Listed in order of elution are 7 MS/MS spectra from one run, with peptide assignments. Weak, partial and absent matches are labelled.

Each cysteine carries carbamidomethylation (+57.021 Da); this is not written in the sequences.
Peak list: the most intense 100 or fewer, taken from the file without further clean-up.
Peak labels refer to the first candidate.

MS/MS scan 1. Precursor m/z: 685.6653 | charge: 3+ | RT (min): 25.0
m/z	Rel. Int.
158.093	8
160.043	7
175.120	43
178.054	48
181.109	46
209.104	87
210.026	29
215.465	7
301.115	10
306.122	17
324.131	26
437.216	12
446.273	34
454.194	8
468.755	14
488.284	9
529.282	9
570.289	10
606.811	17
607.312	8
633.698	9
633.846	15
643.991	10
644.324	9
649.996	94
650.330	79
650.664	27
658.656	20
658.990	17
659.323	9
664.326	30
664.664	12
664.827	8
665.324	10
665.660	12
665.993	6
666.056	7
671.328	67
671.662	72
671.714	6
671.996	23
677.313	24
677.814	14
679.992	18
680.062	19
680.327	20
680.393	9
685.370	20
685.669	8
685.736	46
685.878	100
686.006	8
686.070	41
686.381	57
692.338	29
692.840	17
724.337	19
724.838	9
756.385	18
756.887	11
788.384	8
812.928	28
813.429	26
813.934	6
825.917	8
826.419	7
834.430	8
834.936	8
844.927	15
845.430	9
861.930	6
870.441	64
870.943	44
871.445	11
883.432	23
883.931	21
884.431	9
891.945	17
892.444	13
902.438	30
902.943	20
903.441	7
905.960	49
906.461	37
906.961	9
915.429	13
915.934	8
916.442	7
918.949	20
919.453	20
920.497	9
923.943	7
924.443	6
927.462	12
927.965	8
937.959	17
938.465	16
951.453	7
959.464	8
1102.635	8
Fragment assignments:
  175.120 y1+
  446.273 y4+
  724.337 y12++
  923.943 y15++
  959.464 y16++
  209.104 b2+
  324.131 b3+
  437.216 b4+
  158.093 y1-NH3+
  692.338 y12-CH4SO++
  891.945 y15-CH4SO++
  915.429 y15-NH3++
  927.462 y16-CH4SO++
  306.122 b3-H2O+
  181.109 a2+
  679.992 precursor-NH3+++
  685.669 precursor+++
  680.327 precursor-NH3+++ 13C
  686.006 precursor+++ 13C
  692.840 y12-CH4SO++ 13C
  724.838 y12++ 13C
  892.444 y15-CH4SO++ 13C
  915.934 y15-NH3++ 13C
  916.442 y15-NH3++ 13C2
  924.443 y15++ 13C
  927.965 y16-CH4SO++ 13C
Suggested sequence: HADLK[Carbamyl]GFM[Oxidation]YSREDVTAR (prob. 85%)
Modified residues: carbamylation on K5 and oxidation on M8
Formula: C87H135N27O29S
Calculated mass: 2053.9640 Da
Error: +4.9 ppm
Taxon: Candidatus Nitrospira
Neutral mass: 2053.974 Da

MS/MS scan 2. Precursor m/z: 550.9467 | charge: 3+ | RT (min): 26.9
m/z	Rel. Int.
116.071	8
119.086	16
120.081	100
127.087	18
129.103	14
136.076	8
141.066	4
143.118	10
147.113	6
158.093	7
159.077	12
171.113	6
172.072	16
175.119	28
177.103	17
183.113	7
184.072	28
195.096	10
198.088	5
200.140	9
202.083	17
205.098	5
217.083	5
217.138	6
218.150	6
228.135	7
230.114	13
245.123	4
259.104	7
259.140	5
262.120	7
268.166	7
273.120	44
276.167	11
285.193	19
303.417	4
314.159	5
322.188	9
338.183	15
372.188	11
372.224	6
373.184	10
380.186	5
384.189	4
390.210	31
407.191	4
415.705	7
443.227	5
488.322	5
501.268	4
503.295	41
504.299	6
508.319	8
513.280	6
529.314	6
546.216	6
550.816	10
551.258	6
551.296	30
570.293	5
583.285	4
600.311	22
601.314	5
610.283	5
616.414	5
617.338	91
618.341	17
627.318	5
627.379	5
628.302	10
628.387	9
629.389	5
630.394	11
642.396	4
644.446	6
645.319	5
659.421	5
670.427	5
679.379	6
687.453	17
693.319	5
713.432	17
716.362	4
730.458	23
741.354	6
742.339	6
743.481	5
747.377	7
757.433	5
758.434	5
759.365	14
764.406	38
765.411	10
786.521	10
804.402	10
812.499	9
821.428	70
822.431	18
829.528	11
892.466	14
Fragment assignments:
  175.119 y1+
  276.167 y2+
  390.210 y3+
  503.295 y4+
  617.338 y5+
  764.406 y6+
  821.428 y7+
  892.466 y8+
  285.193 b2+
  372.224 b3+
  501.268 b4+
  645.319 b6+
  759.365 b7+
  380.186 b7++
  415.705 b8++
  158.093 y1-NH3+
  259.140 y2-NH3+
  373.184 y3-NH3+
  600.311 y5-NH3+
  747.377 y6-NH3+
  804.402 y7-NH3+
  268.166 b2-NH3+
  570.293 b5-H2O+
  314.159 b6-H2O++
  741.354 b7-H2O+
  742.339 b7-NH3+
  407.191 b8-NH3++
  129.103 a1+
  172.072 int(GN)
  177.103 int(GF-CO)
  200.140 int(NL-CO)
  205.098 int(GF)
  217.083 int(SE)
  228.135 int(NL)
  259.104 int(SGN)
  262.120 int(FN)
  443.227 int(NLNT)
  120.081 immonium F
  504.299 y4+ 13C
  601.314 y5-NH3+ 13C
  618.341 y5+ 13C
  765.411 y6+ 13C
  822.431 y7+ 13C
Suggested sequence: [Carbamyl]-LKSESGNAGFNLNTR (prob. 55%) / LK[Carbamyl]SESGNAGFNLNTR (prob. 35%)
Taxon: Candidatus Nitrospira
Neutral mass: 1649.818 Da

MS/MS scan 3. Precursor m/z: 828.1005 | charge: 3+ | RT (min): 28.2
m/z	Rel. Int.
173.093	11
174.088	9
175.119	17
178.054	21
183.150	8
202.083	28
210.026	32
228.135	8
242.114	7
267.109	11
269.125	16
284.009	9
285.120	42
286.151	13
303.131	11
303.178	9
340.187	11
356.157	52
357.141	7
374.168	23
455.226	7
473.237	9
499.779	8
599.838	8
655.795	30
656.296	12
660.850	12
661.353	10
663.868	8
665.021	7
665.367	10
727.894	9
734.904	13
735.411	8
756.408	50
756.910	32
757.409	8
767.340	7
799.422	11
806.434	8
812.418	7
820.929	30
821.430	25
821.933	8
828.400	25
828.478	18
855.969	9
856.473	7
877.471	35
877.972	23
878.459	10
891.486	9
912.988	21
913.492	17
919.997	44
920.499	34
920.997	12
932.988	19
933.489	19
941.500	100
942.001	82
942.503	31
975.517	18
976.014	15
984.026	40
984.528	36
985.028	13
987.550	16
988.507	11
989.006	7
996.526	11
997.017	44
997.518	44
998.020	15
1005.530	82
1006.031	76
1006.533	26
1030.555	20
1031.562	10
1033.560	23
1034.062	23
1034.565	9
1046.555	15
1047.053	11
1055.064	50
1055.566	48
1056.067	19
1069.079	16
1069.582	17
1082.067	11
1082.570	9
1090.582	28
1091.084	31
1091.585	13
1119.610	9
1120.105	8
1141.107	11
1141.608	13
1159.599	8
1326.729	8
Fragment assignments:
  175.119 y1+
  499.779 y9++
  1326.729 y12+
  663.868 y12++
  727.894 y14++
  756.408 y15++
  820.929 y16++
  877.471 y17++
  912.988 y18++
  941.500 y19++
  1005.530 y20++
  1055.064 y21++
  1090.582 y22++
  1141.107 y23++
  202.083 b2+
  303.131 b3+
  374.168 b4+
  473.237 b5+
  812.418 y16-NH3++
  932.988 y19-NH3++
  996.526 y20-H2O++
  997.017 y20-NH3++
  1046.555 y21-NH3++
  1082.067 y22-NH3++
  285.120 b3-H2O+
  356.157 b4-H2O+
  357.141 b4-NH3+
  455.226 b5-H2O+
  174.088 a2+
  173.093 int(TA)
  228.135 int(VQ)
  756.910 y15++ 13C
  757.409 y15++ 13C2
  821.430 y16++ 13C
  821.933 y16++ 13C2
  877.972 y17++ 13C
  913.492 y18++ 13C
  933.489 y19-NH3++ 13C
  942.001 y19++ 13C
  942.503 y19++ 13C2
  997.518 y20-NH3++ 13C
  998.020 y20-NH3++ 13C2
  1006.031 y20++ 13C
  1006.533 y20++ 13C2
  1047.053 y21-NH3++ 13C
  1055.566 y21++ 13C
  1056.067 y21++ 13C2
  1082.570 y22-NH3++ 13C
  1091.084 y22++ 13C
  1091.585 y22++ 13C2
  1141.608 y23++ 13C
Suggested sequence: NSTAVQGALEGGATINPASPSK[Carbamyl]GRR (prob. 90%)
Modified residues: carbamylation on K22
Formula: C101H172N36O37
Calculated mass: 2481.2684 Da
Error: +4.5 ppm
Taxon: Candidatus Nitrospira
Neutral mass: 2481.280 Da

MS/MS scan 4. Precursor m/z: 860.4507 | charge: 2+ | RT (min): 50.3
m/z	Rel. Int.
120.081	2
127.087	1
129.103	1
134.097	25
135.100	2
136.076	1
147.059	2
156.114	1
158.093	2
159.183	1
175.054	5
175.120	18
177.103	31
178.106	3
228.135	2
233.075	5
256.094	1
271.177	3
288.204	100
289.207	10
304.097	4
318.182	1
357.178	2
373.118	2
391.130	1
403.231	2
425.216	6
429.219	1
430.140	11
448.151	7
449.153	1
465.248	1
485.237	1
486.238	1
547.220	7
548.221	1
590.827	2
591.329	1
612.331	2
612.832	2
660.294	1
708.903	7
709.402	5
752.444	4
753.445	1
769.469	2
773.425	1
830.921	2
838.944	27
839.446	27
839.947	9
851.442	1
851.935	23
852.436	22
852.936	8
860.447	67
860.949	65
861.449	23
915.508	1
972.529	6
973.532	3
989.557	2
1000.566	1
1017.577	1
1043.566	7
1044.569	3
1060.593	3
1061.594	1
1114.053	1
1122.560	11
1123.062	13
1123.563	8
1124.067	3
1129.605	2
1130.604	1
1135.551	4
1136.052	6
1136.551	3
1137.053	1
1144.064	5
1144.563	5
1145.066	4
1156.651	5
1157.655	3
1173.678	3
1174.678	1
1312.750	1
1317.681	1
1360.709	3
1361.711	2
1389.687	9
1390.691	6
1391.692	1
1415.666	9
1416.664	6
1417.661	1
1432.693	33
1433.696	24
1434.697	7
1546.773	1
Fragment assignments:
  175.120 y1+
  288.204 y2+
  403.231 y3+
  769.469 y6+
  989.557 y8+
  1060.593 y9+
  1173.678 y10+
  708.903 y13++
  773.425 y14++
  175.054 b1+
  304.097 b2+
  391.130 b3+
  448.151 b4+
  547.220 b5+
  1432.693 b13+
  158.093 y1-NH3+
  271.177 y2-NH3+
  752.444 y6-NH3+
  915.508 y7-NH3+
  972.529 y8-NH3+
  1043.566 y9-NH3+
  1156.651 y10-NH3+
  1312.750 y12-NH3+
  373.118 b3-H2O+
  430.140 b4-H2O+
  1415.666 b13-NH3+
  147.059 a1+
  851.442 precursor-H2O++
  851.935 precursor-NH3++
  860.447 precursor++
  136.076 immonium Y
  289.207 y2+ 13C
  449.153 b4+ 13C
  548.221 b5+ 13C
  709.402 y13++ 13C
  753.445 y6-NH3+ 13C
  852.436 precursor-NH3++ 13C
  852.936 precursor-NH3++ 13C2
  860.949 precursor++ 13C
  861.449 precursor++ 13C2
  973.532 y8-NH3+ 13C
  1044.569 y9-NH3+ 13C
  1061.594 y9+ 13C
  1157.655 y10-NH3+ 13C
  1174.678 y10+ 13C
  1416.664 b13-NH3+ 13C
  1417.661 b13-NH3+ 13C2
  1433.696 b13+ 13C
  1434.697 b13+ 13C2
Suggested sequence: [Carbamyl]-MESGVIAGYPLRDIR (prob. 90%)
Modified residues: carbamylation on the N-terminus
Formula: C74H122N22O23S
Calculated mass: 1718.8774 Da
Error: +5.5 ppm
Taxon: Candidatus Nitrospira
Neutral mass: 1718.887 Da

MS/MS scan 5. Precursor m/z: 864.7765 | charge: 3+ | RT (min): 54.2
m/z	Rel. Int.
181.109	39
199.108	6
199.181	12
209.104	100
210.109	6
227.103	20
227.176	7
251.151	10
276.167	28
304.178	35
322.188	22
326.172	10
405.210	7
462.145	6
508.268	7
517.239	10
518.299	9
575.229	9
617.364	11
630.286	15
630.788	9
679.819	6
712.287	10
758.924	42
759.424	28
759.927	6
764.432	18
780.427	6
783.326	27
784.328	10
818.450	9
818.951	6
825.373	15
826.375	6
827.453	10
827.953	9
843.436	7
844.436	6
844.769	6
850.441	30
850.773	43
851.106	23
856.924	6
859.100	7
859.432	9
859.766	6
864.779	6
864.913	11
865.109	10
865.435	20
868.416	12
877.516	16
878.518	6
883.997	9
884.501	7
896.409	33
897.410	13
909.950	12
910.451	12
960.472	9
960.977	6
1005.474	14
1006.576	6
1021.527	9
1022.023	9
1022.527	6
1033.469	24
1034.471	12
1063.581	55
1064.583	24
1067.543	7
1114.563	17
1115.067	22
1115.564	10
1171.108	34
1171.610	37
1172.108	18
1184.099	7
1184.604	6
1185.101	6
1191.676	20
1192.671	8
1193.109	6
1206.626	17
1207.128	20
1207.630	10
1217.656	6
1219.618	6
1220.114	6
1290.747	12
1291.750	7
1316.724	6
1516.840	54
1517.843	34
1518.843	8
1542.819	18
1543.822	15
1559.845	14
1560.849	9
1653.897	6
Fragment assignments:
  276.167 y2+
  405.210 y3+
  518.299 y4+
  617.364 y5+
  764.432 y6+
  877.516 y7+
  1063.581 y9+
  1559.845 y13+
  780.427 y13++
  209.104 b2+
  322.188 b3+
  508.268 b4+
  783.326 b6+
  896.409 b7+
  1033.469 b8+
  517.239 b8++
  630.286 b10++
  679.819 b11++
  1217.656 y10-NH3+
  1316.724 y11-NH3+
  1542.819 y13-NH3+
  1184.099 y19-NH3++
  1219.618 y20-NH3++
  304.178 b3-H2O+
  181.109 a2+
  868.416 a7+
  1005.474 a8+
  859.100 precursor-NH3+++
  864.779 precursor+++
  199.108 int(PE-CO)
  227.103 int(PE)
  251.151 int(IH)
  326.172 int(PEV)
  462.145 int(WCD)
  575.229 int(LWCD)
  210.109 b2+ 13C
  630.788 b10++ 13C
  784.328 b6+ 13C
  859.432 precursor-NH3+++ 13C
  859.766 precursor-NH3+++ 13C2
  865.109 precursor+++ 13C
  878.518 y7+ 13C
  897.410 b7+ 13C
  1034.471 b8+ 13C
  1064.583 y9+ 13C
  1184.604 y19-NH3++ 13C
  1185.101 y19-NH3++ 13C2
  1220.114 y20-NH3++ 13C
  1543.822 y13-NH3+ 13C
  1560.849 y13+ 13C
Suggested sequence: HALWCDIHPEVK[Carbamyl]GELFVIETR (prob. 90%)
Modified residues: carbamylation on K12
Formula: C117H178N32O33S
Calculated mass: 2591.2955 Da
Error: +4.7 ppm
Taxon: Candidatus Nitrospira
Neutral mass: 2591.308 Da

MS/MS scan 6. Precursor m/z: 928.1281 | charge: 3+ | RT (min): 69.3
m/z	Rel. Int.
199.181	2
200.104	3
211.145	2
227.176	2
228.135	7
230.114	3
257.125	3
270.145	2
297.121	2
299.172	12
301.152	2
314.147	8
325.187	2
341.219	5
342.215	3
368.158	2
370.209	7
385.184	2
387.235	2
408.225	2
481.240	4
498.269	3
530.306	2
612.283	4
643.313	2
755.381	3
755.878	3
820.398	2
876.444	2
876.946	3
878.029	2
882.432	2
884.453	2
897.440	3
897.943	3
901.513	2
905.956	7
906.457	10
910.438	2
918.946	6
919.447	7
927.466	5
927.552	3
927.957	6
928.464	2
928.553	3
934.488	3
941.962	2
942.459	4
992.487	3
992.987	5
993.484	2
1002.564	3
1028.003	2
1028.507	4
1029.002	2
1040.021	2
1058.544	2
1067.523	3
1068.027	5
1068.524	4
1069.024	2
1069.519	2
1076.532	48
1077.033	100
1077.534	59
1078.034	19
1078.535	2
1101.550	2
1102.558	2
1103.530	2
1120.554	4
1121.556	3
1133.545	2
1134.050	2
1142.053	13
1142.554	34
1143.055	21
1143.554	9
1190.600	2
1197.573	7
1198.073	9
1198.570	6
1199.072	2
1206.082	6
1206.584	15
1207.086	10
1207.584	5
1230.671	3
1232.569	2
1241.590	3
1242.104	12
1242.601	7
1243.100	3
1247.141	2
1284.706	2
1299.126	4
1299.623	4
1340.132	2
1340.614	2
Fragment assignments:
  934.488 y9+
  1120.554 y11+
  755.381 y14++
  876.444 y16++
  941.962 y17++
  992.487 y18++
  1028.003 y19++
  1076.532 y20++
  1142.053 y21++
  1206.082 y22++
  1241.590 y23++
  299.172 b3+
  370.209 b4+
  498.269 b5+
  1103.530 y11-NH3+
  1232.569 y12-NH3+
  1067.523 y20-H2O++
  1068.027 y20-NH3++
  1133.545 y21-NH3++
  1197.573 y22-NH3++
  481.240 b5-NH3+
  612.283 b6-NH3+
  342.215 a4+
  257.125 int(ANA)
  270.145 int(PAT)
  314.147 int(NAQ)
  385.184 int(ANAQ)
  643.313 int(PATMLE)
  755.878 y14++ 13C
  876.946 y16++ 13C
  942.459 y17++ 13C
  992.987 y18++ 13C
  993.484 y18++ 13C2
  1028.507 y19++ 13C
  1029.002 y19++ 13C2
  1068.524 y20-NH3++ 13C
  1069.024 y20-NH3++ 13C2
  1069.519 y20-NH3++ 13C3
  1077.033 y20++ 13C
  1077.534 y20++ 13C2
  1078.034 y20++ 13C3
  1121.556 y11+ 13C
  1134.050 y21-NH3++ 13C
  1142.554 y21++ 13C
  1143.055 y21++ 13C2
  1143.554 y21++ 13C3
  1198.073 y22-NH3++ 13C
  1198.570 y22-NH3++ 13C2
  1199.072 y22-NH3++ 13C3
  1206.584 y22++ 13C
  1207.086 y22++ 13C2
  1207.584 y22++ 13C3
Suggested sequence: LANAQMPATMLEFLEGEASTMAAARR as its M+2 isotope (prob. 90%)
Modified residues: none
Formula: C117H194N34O38S3
Calculated mass: 2779.3455 Da
Taxon: Candidatus Nitrospira
Neutral mass: 2781.362 Da (M+2 peak)

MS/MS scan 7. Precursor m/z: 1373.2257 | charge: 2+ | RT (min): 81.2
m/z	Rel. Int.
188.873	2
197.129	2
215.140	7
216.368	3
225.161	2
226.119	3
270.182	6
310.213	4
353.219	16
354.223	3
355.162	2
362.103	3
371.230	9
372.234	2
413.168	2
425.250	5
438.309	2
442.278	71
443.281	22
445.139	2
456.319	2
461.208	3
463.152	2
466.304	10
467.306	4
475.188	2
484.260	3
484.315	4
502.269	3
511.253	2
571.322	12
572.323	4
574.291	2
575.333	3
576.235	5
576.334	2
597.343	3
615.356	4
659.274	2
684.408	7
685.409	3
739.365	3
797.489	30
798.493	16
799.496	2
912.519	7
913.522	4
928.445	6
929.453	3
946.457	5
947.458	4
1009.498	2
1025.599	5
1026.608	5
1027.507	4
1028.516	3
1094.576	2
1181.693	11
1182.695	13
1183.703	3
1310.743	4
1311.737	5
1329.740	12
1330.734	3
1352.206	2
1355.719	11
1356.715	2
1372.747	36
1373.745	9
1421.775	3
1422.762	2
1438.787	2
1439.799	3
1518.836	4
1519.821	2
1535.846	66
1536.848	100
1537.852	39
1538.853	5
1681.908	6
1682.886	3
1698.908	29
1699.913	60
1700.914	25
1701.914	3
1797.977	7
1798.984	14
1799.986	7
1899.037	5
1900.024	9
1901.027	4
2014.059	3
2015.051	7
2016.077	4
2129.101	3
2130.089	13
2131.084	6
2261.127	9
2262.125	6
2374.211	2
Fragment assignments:
  442.278 y4+
  571.322 y5+
  684.408 y6+
  797.489 y7+
  912.519 y8+
  1025.599 y9+
  1181.693 y11+
  1310.743 y12+
  1438.787 y13+
  1535.846 y14+
  1698.908 y15+
  1797.977 y16+
  1899.037 y17+
  2014.059 y18+
  2129.101 y19+
  270.182 b3+
  371.230 b4+
  484.315 b5+
  615.356 b6+
  946.457 b9+
  425.250 y4-NH3+
  1421.775 y13-NH3+
  1518.836 y14-NH3+
  353.219 b4-H2O+
  466.304 b5-H2O+
  597.343 b6-H2O+
  928.445 b9-H2O+
  1027.507 b10-H2O+
  456.319 a5+
  197.129 int(LT-H2O)
  215.140 int(LT)
  226.119 int(PQ)
  355.162 int(PQE)
  362.103 int(MDD)
  461.208 int(TLMD)
  463.152 int(MDDT)
  475.188 int(LMDD)
  511.253 int(PQEGV)
  354.223 b4-H2O+ 13C
  372.234 b4+ 13C
  443.281 y4+ 13C
  467.306 b5-H2O+ 13C
  572.323 y5+ 13C
  685.409 y6+ 13C
  798.493 y7+ 13C
  799.496 y7+ 13C2
  913.522 y8+ 13C
  929.453 b9-H2O+ 13C
  947.458 b9+ 13C
  1026.608 y9+ 13C
  1028.516 b10-H2O+ 13C
  1182.695 y11+ 13C
  1183.703 y11+ 13C2
  1311.737 y12+ 13C
  1439.799 y13+ 13C
  1536.848 y14+ 13C
  1537.852 y14+ 13C2
  1538.853 y14+ 13C3
  1699.913 y15+ 13C
  1700.914 y15+ 13C2
  1701.914 y15+ 13C3
  1798.984 y16+ 13C
  1799.986 y16+ 13C2
  1900.024 y17+ 13C
  1901.027 y17+ 13C2
  2015.051 y18+ 13C
  2130.089 y19+ 13C
  2131.084 y19+ 13C2
Suggested sequence: GVLTLMDDTVYPQEGVLDLLEPGLR as its M+2 isotope (prob. 99%)
Modified residues: none
Formula: C122H199N29O40S
Calculated mass: 2742.4150 Da
Taxon: Candidatus Nitrospira
Neutral mass: 2744.437 Da (M+2 peak)

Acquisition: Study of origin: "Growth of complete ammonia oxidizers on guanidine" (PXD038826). The origin of the sample is Candidatus Nitrospira inopinata. Digest: trypsin. Instrument: Q Exactive HF, HCD.